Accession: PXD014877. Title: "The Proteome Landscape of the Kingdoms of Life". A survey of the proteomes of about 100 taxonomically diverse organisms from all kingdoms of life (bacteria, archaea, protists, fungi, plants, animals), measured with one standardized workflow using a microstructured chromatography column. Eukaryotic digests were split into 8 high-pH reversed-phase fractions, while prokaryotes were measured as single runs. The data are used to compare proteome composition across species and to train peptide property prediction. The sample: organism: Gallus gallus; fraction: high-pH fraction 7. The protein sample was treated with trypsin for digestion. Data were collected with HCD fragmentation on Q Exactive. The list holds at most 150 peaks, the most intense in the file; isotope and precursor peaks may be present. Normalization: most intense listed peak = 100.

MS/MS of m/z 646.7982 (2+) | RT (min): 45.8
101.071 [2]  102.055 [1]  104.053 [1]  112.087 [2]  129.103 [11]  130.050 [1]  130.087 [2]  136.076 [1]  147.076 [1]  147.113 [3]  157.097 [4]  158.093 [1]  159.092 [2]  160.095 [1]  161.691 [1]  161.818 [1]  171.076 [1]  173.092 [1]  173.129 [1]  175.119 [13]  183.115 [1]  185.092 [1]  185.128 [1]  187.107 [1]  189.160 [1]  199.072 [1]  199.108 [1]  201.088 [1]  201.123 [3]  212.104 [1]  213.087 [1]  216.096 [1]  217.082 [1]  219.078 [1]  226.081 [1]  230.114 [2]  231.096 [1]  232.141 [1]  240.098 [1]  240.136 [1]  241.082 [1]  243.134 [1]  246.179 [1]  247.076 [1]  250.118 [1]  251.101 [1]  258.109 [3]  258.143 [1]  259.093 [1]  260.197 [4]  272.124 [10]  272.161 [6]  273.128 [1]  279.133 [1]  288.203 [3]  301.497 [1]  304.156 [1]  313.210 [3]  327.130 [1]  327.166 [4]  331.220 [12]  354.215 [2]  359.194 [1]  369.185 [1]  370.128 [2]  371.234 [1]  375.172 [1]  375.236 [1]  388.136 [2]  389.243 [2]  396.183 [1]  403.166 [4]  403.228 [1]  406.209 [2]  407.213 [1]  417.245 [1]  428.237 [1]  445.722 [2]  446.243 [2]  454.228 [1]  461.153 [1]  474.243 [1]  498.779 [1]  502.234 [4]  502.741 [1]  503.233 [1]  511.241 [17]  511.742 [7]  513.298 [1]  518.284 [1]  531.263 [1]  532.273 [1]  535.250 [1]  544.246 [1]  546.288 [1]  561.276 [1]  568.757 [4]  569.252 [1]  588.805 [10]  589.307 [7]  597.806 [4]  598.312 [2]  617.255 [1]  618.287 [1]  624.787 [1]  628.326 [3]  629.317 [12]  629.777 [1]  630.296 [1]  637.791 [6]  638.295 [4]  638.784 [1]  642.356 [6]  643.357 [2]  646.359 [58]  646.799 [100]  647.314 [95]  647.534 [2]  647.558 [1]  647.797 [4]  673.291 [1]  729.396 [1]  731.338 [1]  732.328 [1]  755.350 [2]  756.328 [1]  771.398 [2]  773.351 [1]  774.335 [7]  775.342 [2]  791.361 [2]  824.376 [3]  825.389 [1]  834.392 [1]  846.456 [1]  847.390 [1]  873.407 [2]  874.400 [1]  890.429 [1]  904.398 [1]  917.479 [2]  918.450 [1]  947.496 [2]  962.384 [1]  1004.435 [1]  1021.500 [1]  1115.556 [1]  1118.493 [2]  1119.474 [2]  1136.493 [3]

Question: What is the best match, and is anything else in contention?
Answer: GVDMVTEDDRR (confidence 0.99)

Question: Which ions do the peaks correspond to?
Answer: precursor 2+ at 646.799; y8 2+ at 511.241; y1 at 175.119; y2 at 331.220; a2 at 129.103; b3 at 272.124; y6-NH3 at 774.335; y8 2+ M+1 at 511.742; precursor-H2O 2+ at 637.791; precursor-H2O 2+ M+1 at 638.295; b4 at 403.166; b5 at 502.234; y9 2+ at 568.757; b2 at 157.097; y9 at 1136.493; y2-H2O at 313.210; internal VT at 201.123; y6 at 791.361; y7-NH3 at 873.407; Imm-R-NH3 at 112.087; y7 2+ at 445.722; y9-NH3 at 1119.474; y3 at 446.243; y6-NH3 M+1 at 775.342; b10 at 1118.493; y4 at 561.276; Imm-E at 102.055; y6-H2O at 773.351; y8-NH3 at 1004.435; a4 at 375.172; Imm-M at 104.053; internal DM at 247.076; internal TE at 231.096; y7 at 890.429; b3 M+1 at 273.128; y6 2+ at 396.183; y4-NH3 at 544.246; y10 2+ at 618.287; y3-H2O at 428.237; b9 at 962.384; b5 M+1 at 503.233; internal DM-CO at 219.078; internal VT-CO at 173.129; y5-NH3 at 673.291; internal TE-H2O at 213.087; internal TEDD at 461.153; b7 at 732.328; y1-NH3 at 158.093; internal VT-H2O at 183.115

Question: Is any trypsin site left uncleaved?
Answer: It contains 1, located after R10.

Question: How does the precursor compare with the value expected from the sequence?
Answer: Using the theoretical m/z of 646.7986, one obtains an error of -0.6 ppm.

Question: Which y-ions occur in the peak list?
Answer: y1, y2, y3, y4, y6, y7, y8, y9 and y10.

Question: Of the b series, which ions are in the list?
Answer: b2, b3, b4, b5, b7, b9 and b10.